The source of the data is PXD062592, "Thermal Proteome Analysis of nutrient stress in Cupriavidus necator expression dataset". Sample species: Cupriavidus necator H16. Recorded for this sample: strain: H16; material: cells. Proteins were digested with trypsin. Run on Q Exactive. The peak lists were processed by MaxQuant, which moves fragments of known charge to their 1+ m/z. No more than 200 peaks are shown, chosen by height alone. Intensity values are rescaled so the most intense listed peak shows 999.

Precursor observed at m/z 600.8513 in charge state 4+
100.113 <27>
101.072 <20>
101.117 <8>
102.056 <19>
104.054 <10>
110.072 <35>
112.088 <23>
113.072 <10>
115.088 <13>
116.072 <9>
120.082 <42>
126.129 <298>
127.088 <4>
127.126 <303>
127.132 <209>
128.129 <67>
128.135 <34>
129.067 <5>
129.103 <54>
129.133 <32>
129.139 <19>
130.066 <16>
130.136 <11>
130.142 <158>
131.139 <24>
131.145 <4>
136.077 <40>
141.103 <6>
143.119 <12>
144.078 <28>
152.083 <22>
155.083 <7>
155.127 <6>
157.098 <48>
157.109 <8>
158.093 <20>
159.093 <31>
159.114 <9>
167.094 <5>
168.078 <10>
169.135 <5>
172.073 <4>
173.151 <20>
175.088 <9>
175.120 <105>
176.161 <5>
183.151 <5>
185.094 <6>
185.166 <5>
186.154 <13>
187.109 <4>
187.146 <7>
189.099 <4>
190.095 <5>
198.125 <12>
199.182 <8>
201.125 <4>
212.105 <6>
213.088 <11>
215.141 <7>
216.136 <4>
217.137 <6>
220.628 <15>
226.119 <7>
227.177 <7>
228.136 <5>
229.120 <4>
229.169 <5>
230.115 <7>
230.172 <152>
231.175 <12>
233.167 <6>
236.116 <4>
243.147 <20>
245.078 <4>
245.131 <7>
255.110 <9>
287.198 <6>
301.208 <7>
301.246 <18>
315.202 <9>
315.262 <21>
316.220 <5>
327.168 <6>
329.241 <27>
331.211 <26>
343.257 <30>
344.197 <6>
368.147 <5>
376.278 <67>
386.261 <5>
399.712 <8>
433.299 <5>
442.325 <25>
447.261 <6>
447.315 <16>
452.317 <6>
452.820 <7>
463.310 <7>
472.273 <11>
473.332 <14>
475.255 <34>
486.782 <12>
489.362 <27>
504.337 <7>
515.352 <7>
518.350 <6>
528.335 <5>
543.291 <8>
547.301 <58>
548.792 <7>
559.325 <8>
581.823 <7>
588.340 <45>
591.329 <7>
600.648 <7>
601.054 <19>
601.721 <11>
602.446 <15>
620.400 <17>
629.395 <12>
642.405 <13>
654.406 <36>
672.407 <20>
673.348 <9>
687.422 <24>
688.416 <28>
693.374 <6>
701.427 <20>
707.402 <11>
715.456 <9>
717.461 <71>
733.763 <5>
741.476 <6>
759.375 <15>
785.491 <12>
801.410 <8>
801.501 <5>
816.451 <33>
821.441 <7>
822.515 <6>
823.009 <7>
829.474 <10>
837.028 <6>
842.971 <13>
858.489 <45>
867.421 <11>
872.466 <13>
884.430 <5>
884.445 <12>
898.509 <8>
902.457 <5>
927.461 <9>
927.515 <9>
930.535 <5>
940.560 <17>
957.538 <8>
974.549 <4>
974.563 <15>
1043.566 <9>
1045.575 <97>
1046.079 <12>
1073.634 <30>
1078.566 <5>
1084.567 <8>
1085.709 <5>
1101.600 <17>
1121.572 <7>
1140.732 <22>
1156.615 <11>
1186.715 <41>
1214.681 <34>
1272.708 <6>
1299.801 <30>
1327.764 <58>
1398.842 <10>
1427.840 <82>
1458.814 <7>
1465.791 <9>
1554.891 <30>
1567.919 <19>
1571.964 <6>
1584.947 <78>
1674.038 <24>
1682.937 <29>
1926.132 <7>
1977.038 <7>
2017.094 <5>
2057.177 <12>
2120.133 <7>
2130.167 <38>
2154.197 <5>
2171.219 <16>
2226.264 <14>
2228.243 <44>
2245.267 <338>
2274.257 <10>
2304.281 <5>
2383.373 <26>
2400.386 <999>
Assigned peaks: y1+ at 175.120, y4+ at 717.461, y6+ at 974.563, y7+ at 1073.634, y8+ at 1186.715, y9+ at 1299.801, y11+ at 1584.947, y14+ at 1926.132, y15+ at 2057.177, b2+ at 475.255, b3+ at 588.340, b4+ at 701.427, b5+ at 816.451, b6++ at 486.782, b7+ at 1101.600, b8+ at 1214.681, b9+ at 1327.764, b11+ at 1554.891, b15+ at 2226.264, y1-H2O+ at 157.109, y1-NH3+ at 158.093, y2-NH3+ at 515.352, y3-NH3+ at 629.395, y3-NH3++ at 315.202, y5-NH3+ at 829.474, y6-NH3+ at 957.538, y11-NH3+ at 1567.919, y12-NH3+ at 1682.937, y13-NH3++ at 898.509, b7-NH3+ at 1084.567, a1+ at 316.220, a2+ at 447.261, prec+ at 2400.386, imm Q at 101.072, imm E at 102.056, imm M at 104.054, imm R-NH3 at 112.088, intact tag at 230.172, reporter at 126.129, reporter at 127.126, reporter at 127.132, reporter at 128.129, reporter at 128.135, reporter at 129.133, reporter at 129.139, reporter at 130.136, reporter at 130.142, reporter at 131.139, reporter at 131.145, intact tag iso1 at 231.175
Proposed peptides:
1) [+229.1629]-NMLIDRELLVQEANK[+229.1629]R: 99%
Modifications: a TMT 6/10/11-plex tag on the N-terminus and a TMT 6/10/11-plex tag on K15 | Error: +1.5 ppm | Explained intensity: 57% | Backbone bonds with an ion: 13 of 15 | Organism: Cupriavidus necator | Neutral mass: 2399.376 Da